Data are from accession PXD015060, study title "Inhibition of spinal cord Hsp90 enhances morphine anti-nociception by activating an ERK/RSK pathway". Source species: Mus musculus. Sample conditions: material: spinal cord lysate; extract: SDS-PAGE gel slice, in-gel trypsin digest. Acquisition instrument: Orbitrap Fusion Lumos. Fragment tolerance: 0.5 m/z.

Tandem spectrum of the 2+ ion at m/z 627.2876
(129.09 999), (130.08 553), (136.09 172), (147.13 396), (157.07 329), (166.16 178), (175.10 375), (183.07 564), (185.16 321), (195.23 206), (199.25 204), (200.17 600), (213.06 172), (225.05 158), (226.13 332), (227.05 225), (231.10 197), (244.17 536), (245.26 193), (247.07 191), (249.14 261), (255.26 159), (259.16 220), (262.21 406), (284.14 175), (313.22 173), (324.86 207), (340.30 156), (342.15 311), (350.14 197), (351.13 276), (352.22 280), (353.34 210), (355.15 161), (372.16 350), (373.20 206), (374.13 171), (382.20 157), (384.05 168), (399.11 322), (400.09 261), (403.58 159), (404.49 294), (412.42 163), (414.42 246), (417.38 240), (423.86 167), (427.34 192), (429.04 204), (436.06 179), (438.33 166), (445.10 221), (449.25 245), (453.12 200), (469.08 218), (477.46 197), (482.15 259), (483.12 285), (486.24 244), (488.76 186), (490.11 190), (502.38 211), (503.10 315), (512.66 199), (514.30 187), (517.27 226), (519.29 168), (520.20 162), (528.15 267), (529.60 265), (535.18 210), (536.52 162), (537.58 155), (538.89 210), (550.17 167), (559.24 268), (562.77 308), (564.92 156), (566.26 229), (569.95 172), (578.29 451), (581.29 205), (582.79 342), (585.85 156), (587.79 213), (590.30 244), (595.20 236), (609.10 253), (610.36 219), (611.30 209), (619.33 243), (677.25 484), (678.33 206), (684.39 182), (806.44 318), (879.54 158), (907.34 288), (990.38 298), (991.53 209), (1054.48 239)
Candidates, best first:
* AQM[+15.9949]TESSLQDK, near certain
PTMs: oxidation on M3
Bonds covered: 8 of 10
From protein: Nesprin-1 (Syne1, Q6ZWR6)
Protein positions: 337-347
Taxon: Mus musculus
Precursor neutral mass: 1252.561 Da
Stretches of unproven order: A1-Q2, L8-Q9
Explained peaks: 147.13 = y1, 262.21 = y2, 503.10 = y4, 590.30 = y5, 677.25 = y6, 806.44 = y7, 907.34 = y8, 1054.48 = y9, 200.17 = b2, 129.09 = y1-H2O, 183.07 = b2-NH3, 559.24 = b5-H2O, 678.33 = y6+i